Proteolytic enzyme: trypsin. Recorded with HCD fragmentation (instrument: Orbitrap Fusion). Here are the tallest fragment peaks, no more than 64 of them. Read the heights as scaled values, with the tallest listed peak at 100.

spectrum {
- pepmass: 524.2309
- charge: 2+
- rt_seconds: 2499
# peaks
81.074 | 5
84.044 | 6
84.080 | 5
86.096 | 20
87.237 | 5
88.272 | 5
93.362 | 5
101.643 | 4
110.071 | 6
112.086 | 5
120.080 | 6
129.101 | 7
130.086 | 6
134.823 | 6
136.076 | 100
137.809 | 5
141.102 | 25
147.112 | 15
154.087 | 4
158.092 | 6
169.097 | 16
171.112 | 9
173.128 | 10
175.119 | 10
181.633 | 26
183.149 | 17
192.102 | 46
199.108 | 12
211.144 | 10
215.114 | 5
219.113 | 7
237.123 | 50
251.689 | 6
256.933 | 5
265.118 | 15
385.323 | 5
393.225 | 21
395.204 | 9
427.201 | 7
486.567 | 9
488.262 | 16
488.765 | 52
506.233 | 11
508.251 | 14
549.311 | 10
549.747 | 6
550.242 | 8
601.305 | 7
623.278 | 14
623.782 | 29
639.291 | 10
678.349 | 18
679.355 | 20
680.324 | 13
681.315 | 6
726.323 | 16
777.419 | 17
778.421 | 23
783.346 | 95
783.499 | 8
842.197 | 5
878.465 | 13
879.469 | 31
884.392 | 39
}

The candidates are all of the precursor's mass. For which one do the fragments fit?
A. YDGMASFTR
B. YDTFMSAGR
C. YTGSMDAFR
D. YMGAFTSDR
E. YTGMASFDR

(C)
b and y ions that find a matching peak: 2 for A, 2 for B, 8 for C, 2 for D and 5 for E.

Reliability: 99%
Fragment annotation: Imm-R-NH3 at 112.086; Imm-F at 120.080; Imm-Y at 136.076; y1-NH3 at 158.092; y1 at 175.119; a2 at 237.123; b2 at 265.118; y3 at 393.225; y4 at 508.251; y5 at 639.291; y6 at 726.323; y7 at 783.346; y8 at 884.392